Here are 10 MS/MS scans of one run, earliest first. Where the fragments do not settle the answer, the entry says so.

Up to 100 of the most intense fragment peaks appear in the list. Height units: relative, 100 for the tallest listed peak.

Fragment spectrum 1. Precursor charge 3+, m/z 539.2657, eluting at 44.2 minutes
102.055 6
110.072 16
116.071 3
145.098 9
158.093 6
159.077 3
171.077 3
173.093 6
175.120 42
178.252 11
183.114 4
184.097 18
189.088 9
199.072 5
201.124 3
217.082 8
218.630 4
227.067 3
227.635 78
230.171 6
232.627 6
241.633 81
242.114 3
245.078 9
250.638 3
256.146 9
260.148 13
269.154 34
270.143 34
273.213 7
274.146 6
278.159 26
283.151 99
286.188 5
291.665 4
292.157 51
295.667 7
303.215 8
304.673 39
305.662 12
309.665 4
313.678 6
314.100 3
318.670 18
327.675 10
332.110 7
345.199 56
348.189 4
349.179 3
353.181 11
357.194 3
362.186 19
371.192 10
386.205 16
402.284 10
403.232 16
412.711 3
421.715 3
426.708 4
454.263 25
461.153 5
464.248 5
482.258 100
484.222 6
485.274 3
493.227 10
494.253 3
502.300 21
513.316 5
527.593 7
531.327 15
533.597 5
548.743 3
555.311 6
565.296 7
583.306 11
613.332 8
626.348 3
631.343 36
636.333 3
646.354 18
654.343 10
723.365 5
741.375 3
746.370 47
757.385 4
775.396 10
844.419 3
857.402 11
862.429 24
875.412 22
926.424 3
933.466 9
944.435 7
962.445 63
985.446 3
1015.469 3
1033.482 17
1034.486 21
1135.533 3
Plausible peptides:
* (tmt)-DHTASEDEVK(succ)R 90%
Ion assignments:
mz,ion
482.258,b2
283.151,b3-H2O++
241.633,b2++
962.445,y7
345.199,b1
292.157,b3++
746.370,y5
175.120,y1
631.343,y4
454.263,a2
875.412,y6
502.300,y3
1034.486,y8 13C
362.186,b5-H2O++
318.670,b4-H2O++
1033.482,y8
386.205,y2-NH3
110.072,immonium H
403.232,y2
857.402,y6-H2O
583.306,b3
654.343,b4
371.192,b5++
327.675,b4++
493.227,b7++
189.088,int(SE-CO)
145.098,int(TA-CO)
245.078,int(ED)
217.082,int(SE)
613.332,y4-H2O
944.435,y7-H2O
332.110,int(SED)
565.296,b3-H2O
484.222,b7-H2O++
158.093,y1-NH3
230.171,cleaved tag
173.093,int(TA)
102.055,immonium E
555.311,a3
232.627,b2-H2O++
199.072,int(SE-H2O)
723.365,b5-H2O
464.248,b2-H2O
461.153,int(SEDE)
426.708,b6-H2O++
227.067,int(ED-H2O)
1015.469,y8-H2O
741.375,b5
159.077,int(AS)
636.333,b4-H2O
985.446,b7
626.348,a4
548.743,b8-H2O++
314.100,int(SED-H2O)
485.274,y3-NH3

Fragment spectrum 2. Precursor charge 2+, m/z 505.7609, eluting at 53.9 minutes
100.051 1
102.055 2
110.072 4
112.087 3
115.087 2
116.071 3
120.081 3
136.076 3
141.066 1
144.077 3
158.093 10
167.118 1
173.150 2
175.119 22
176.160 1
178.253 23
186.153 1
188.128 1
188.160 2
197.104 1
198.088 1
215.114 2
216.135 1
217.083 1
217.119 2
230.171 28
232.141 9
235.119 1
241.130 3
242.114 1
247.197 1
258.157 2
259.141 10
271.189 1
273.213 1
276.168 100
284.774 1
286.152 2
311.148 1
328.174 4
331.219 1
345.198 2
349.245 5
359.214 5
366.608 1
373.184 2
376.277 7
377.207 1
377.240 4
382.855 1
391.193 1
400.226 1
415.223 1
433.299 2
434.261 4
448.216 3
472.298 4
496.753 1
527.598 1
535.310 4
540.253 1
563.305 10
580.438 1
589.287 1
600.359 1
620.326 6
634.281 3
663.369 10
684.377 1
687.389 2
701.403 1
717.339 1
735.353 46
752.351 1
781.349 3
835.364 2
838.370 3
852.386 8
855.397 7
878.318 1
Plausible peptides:
* (tmt)-FGEGDTR 99%
Ion assignments:
mz,ion
276.168,y2
735.353,b5
230.171,cleaved tag
175.119,y1
158.093,y1-NH3
563.305,b3
259.141,y2-NH3
620.326,b4
349.245,a1
535.310,a3
434.261,b2
377.240,b1
634.281,y6
448.216,y4
112.087,immonium R-NH3
120.081,immonium F
258.157,y2-H2O
102.055,immonium E
373.184,y3-H2O
717.339,b5-H2O
217.083,int(DT)
391.193,y3
496.753,p-H2O++

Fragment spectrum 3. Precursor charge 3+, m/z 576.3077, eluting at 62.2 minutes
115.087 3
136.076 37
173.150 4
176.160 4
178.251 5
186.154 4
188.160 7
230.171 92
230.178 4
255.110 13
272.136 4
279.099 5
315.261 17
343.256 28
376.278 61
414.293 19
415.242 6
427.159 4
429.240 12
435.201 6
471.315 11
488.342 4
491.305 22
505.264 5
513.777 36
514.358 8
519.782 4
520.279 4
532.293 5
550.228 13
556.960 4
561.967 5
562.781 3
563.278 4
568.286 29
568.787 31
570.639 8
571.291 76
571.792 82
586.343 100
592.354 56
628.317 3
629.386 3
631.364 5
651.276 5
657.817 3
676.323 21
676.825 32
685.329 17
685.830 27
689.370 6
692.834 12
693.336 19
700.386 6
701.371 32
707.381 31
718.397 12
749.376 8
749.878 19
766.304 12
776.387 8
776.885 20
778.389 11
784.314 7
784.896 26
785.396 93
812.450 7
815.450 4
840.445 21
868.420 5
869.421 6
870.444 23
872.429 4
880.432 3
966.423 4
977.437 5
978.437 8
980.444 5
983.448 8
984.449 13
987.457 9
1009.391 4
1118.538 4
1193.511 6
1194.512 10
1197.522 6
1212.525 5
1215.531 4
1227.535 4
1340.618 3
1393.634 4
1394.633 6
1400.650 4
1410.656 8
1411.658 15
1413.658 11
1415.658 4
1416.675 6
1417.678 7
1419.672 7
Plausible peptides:
* (tmt)-LAGDDRYDTN(deam)K(tmt) 99%
Ion assignments:
mz,ion
586.343,b4
230.171,cleaved tag
571.792,y7++ 13C
571.291,y7++
376.278,y1
592.354,y3
136.076,immonium Y
513.777,y6++
701.371,b5
676.825,b10++ 13C
707.381,y4
568.787,b8++ 13C
568.286,b8++
343.256,b1
870.444,y5
491.305,y2
840.445,b6-NH3
676.323,b10++
414.293,b2
693.336,y10++ 13C
315.261,a1
550.228,int(DDRY)
429.240,b6++
692.834,y10++
471.315,b3
435.201,int(DRY)
689.370,y4-H2O
505.264,y6-NH3++
279.099,int(YD)
563.278,y7-NH3++ 13C
1118.538,b8-NH3
272.136,int(DR)
562.781,y7-NH3++

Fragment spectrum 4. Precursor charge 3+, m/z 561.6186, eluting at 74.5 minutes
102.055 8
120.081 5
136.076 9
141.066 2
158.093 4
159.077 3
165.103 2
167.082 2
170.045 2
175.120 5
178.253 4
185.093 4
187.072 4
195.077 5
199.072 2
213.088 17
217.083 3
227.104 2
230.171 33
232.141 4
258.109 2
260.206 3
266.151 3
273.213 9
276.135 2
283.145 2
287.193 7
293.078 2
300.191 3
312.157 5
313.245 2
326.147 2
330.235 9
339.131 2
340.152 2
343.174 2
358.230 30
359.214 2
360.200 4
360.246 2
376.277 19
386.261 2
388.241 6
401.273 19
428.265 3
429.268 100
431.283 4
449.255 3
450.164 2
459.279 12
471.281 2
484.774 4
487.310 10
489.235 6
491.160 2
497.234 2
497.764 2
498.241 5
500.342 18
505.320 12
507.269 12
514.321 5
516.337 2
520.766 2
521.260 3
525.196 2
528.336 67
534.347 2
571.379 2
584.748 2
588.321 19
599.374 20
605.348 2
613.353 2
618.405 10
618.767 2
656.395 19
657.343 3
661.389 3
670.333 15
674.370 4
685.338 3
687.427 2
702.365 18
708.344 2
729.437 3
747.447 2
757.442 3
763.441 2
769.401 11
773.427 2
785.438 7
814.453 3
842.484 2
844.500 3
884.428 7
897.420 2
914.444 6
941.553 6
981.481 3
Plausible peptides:
* (tmt)-GTAQ(deam)NPDVYFQGR 98%
Ion assignments:
mz,ion
230.171,cleaved tag
588.321,b4
702.365,b5
670.333,y5
507.269,y4
459.279,b3
769.401,y6
136.076,immonium Y
287.193,b1
884.428,y7
388.241,b2
914.444,b7
312.157,int(PDV)
120.081,immonium F
175.120,y1
674.370,a5
431.283,a3
360.200,y3
158.093,y1-NH3
232.141,y2
981.481,y8
685.338,b5-NH3
343.174,y3-NH3
360.246,a2
897.420,b7-NH3

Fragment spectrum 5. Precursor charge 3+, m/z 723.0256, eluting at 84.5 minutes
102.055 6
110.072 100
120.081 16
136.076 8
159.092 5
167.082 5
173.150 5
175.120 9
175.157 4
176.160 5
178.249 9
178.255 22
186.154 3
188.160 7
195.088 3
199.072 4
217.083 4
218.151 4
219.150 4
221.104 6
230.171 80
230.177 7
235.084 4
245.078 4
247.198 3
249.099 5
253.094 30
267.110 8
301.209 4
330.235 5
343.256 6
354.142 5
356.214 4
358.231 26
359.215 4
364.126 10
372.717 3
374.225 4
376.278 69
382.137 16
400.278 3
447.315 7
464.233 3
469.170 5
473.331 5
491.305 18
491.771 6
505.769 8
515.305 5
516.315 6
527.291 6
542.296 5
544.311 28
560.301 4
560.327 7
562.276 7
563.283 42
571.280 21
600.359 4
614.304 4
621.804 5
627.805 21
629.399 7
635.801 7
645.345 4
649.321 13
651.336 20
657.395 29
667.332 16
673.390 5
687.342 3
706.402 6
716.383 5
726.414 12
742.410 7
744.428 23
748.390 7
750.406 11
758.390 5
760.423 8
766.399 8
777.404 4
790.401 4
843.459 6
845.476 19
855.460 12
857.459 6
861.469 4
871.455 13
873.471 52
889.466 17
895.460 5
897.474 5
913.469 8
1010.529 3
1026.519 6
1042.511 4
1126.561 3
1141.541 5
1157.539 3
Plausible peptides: unidentified

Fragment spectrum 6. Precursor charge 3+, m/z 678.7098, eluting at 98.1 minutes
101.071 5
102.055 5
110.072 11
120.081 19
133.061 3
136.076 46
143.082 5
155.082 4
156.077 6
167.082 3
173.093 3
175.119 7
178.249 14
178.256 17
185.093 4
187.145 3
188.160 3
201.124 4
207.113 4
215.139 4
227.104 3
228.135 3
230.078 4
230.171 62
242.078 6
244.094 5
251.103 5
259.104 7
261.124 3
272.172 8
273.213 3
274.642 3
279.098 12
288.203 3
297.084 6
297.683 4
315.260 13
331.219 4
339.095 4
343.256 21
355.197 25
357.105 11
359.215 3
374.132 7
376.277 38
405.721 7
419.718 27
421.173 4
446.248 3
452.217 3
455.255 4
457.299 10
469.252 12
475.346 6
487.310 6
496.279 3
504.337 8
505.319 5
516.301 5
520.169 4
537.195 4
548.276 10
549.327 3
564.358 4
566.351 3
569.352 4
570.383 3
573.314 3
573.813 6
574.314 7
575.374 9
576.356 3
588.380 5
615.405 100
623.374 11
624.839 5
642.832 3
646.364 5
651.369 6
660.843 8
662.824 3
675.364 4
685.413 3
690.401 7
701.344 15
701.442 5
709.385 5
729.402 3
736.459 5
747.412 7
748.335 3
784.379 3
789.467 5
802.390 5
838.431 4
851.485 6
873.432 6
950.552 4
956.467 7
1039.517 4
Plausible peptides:
* (tmt)-INHDEVFVDLGW(kyn)K(tmt) 90%
Ion assignments:
mz,ion
230.171,cleaved tag
376.277,y1
419.718,b5++
355.197,b4++
343.256,b1
120.081,immonium F
315.260,a1
469.252,b6++
623.374,y3
110.072,immonium H
457.299,b2
851.485,y5
736.459,y4
102.055,immonium E
709.385,b4
838.431,b5
297.683,b3++
950.552,y6
566.351,y2
549.327,y2-NH3

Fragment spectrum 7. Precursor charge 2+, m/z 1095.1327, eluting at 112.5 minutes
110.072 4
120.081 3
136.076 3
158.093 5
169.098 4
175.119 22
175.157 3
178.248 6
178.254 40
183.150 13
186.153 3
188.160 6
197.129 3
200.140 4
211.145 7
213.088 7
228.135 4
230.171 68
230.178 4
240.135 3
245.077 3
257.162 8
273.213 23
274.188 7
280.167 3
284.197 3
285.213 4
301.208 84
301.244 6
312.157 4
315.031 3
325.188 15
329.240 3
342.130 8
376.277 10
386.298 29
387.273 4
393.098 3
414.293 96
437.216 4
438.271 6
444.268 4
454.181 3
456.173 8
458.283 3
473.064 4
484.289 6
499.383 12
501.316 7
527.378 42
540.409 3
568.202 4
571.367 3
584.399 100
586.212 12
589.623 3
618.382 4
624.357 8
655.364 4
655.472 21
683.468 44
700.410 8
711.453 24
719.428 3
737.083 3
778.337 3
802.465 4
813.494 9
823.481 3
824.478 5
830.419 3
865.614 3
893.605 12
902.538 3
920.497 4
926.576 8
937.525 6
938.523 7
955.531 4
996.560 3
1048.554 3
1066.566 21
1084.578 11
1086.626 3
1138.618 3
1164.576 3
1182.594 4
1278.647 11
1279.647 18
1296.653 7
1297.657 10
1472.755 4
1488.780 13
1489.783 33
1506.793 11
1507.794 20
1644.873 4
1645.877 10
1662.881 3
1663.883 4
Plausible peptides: unassigned

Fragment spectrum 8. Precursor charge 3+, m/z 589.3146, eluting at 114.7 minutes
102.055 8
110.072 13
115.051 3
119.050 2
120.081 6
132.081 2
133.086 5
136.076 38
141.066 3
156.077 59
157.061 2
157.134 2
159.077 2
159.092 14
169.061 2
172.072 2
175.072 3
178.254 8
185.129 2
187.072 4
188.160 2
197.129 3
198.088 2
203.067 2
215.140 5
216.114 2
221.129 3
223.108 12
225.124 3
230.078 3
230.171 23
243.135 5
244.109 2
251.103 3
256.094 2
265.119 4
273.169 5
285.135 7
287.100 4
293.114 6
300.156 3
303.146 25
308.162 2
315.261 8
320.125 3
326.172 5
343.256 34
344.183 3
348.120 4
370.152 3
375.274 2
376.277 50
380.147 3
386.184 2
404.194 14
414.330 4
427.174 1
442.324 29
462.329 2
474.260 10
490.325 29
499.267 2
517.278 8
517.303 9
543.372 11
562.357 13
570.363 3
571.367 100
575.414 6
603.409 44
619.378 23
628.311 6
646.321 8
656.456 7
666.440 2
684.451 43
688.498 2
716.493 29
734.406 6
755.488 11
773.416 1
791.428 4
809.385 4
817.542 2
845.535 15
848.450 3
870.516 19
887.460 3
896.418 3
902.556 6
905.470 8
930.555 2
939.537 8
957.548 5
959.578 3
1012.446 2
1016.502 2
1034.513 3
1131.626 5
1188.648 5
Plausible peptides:
* (tmt)-LVELADSYELTFH 99%
Ion assignments:
mz,ion
571.367,b3
156.077,y1
684.451,b4
136.076,immonium Y
343.256,b1
442.324,b2
303.146,y2
230.171,cleaved tag
870.516,b6
404.194,y3
110.072,immonium H
223.108,int(SY-CO)
543.372,a3
755.488,b5
315.261,a1
939.537,b7-H2O
517.278,y4
646.321,y5
102.055,immonium E
285.135,y2-H2O
656.456,a4
628.311,y5-H2O
293.114,int(YE)
120.081,immonium F
957.548,b7
215.140,int(LT)
326.172,int(ELT-H2O)
243.135,int(EL)
265.119,int(YE-CO)
187.072,int(AD)
414.330,a2
809.385,y6
380.147,int(SYE)
197.129,int(LT-H2O)
251.103,int(SY)
225.124,int(EL-H2O)
896.418,y7
300.156,int(LAD)
175.072,int(DS-CO)
344.183,int(ELT)
203.067,int(DS)
386.184,y3-H2O
666.440,b4-H2O
159.077,int(AD-CO)
185.129,int(LA)
157.134,int(LA-CO)
499.267,y4-H2O

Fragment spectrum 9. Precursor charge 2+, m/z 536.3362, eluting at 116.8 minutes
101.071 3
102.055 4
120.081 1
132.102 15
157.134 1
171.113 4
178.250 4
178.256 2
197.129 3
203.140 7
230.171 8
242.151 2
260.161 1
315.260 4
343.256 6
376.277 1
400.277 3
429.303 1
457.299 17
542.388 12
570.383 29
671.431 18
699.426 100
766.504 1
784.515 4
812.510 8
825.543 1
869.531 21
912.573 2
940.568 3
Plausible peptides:
* (tmt)-IGGLEIGAL 99%
Ion assignments:
mz,ion
699.426,b5
570.383,b4
869.531,b7
671.431,a5
457.299,b3
132.102,y1
542.388,a4
230.171,cleaved tag
812.510,b6
203.140,y2
343.256,b1
784.515,a6
171.113,int(GL)
102.055,immonium E
315.260,a1
940.568,b8
400.277,b2
912.573,a8
242.151,y3-H2O
260.161,y3
429.303,a3

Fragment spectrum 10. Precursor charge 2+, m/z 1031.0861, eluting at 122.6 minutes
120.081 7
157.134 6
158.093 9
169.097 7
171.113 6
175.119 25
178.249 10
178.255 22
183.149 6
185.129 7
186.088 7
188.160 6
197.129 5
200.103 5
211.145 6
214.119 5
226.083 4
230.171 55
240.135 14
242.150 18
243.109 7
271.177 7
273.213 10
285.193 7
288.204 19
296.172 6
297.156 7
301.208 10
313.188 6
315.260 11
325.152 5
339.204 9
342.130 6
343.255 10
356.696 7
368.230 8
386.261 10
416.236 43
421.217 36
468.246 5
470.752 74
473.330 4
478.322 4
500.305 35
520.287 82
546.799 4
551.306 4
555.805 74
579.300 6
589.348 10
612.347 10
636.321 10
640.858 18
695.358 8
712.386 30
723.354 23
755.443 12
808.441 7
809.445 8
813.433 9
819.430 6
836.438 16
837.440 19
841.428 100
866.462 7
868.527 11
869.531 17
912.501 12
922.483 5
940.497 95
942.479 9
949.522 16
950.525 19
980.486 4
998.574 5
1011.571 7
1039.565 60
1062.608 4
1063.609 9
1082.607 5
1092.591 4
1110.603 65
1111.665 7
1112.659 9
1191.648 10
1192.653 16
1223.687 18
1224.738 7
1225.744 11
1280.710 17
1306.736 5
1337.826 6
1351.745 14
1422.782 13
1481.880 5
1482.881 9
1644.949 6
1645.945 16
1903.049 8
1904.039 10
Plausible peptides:
* (tmt)-ADYGSIILEIPAAVELR with an M+2 precursor 90%
Ion assignments:
mz,ion
230.171,cleaved tag
416.236,b2
175.119,y1
723.354,b5
837.440,b6 13C
288.204,y2
950.525,b7 13C
869.531,y8 13C
1192.653,b9 13C
836.438,b6
949.522,b7
755.443,y7
868.527,y8
273.213,a1
636.321,b4
301.208,b1
1191.648,b9
1063.609,b8 13C
158.093,y1-NH3
809.445,a6 13C
695.358,a5
271.177,y2-NH3
808.441,a6
579.300,b3
551.306,a3
1062.608,b8

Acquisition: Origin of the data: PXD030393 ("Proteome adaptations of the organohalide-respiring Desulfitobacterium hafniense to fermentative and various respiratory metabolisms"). Biological source: Desulfitobacterium hafniense DCB-2. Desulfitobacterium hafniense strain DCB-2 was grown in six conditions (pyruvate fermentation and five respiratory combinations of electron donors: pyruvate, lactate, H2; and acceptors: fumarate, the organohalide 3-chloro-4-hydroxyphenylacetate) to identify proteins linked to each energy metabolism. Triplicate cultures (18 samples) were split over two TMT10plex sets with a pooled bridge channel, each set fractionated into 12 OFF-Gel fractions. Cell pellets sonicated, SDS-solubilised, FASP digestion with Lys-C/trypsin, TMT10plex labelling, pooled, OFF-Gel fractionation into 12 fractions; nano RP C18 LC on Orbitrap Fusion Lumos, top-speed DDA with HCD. Sample details: strain: DCB-2; material: cells; extract: OFF-Gel peptide fraction; fraction: 01. Protease for the digest: trypsin. Fragmentation was carried out by HCD, with Orbitrap Fusion Lumos as the instrument.